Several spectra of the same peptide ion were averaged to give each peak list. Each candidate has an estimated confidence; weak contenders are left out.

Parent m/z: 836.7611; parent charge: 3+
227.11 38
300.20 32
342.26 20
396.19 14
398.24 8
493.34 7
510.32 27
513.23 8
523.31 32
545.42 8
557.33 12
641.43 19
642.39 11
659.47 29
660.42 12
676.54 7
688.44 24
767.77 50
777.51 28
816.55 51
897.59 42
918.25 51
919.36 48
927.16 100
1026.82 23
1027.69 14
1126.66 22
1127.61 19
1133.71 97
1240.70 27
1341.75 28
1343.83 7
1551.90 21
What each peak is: 897.59 y8; 227.11 b2; 659.47 y6; 1341.75 y12; 1240.70 y11; 1026.82 y19++; 1126.66 y10; 1551.90 y14; 342.26 b3; 1127.61 y10 isotope; 641.43 y6-H2O or b6-NH3; 557.33 b5; 660.42 y6 isotope; 513.23 y9++
Ranked matches:
1. LLDNTTPSDPLTNTQHTAVNTVR (prob. 99%)
Modified residues: none
Molecular formula: C105H174N32O39
Theoretical neutral mass: 2507.2616 Da
Share of listed intensity explained: 34%
Cleavages seen: 11 of 22

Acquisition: The sample was taken from Zea mays. Tandem mass spectra were obtained by HCD. Low-resolution MS/MS; allow 0.5 m/z on fragment masses.